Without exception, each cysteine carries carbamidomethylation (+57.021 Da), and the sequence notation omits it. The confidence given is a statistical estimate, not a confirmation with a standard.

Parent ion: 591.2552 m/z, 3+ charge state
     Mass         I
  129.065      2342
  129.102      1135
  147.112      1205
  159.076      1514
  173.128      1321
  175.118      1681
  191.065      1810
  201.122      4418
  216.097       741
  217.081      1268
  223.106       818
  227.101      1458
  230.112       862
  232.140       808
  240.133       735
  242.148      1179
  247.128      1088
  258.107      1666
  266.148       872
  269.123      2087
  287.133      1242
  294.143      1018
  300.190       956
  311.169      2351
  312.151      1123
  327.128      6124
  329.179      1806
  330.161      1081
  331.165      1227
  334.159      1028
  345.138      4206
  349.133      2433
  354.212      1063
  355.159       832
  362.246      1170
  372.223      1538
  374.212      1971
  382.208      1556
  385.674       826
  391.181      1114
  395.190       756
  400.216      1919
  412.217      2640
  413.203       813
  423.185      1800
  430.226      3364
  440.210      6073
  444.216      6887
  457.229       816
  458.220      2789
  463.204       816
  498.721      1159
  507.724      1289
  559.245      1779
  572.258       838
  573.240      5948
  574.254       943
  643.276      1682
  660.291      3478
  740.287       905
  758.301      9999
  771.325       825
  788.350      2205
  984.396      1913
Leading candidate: NRGEGEDPEQTDPDRG (probable)
Monoisotopic mass: 1770.7405 Da | Mass error: +1.8 ppm | Share of listed intensity explained: 36% | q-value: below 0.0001 | Precursor neutral mass: 1770.744 Da
Marked peaks:
* 232.140 = y2
* 327.128 = int(QTD-H2O)
* 345.138 = int(QTD)
* 355.159 = int(PEQ)
* 385.674 = y7-H2O++
* 444.216 = y4
* 498.721 = y9-H2O++
* 507.724 = y9++
* 559.245 = y5
* 643.276 = b6
* 660.291 = y6
* 740.287 = b7-H2O
* 758.301 = b7
* 771.325 = y7-NH3
* 788.350 = y7
* 984.396 = b9

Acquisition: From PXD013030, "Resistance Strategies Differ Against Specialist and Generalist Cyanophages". Sample conditions: organism: Synechococcus; treatment: cyanophage infection. Enzymatic digestion was performed using trypsin. MS/MS on Q Exactive, fragmentation by HCD.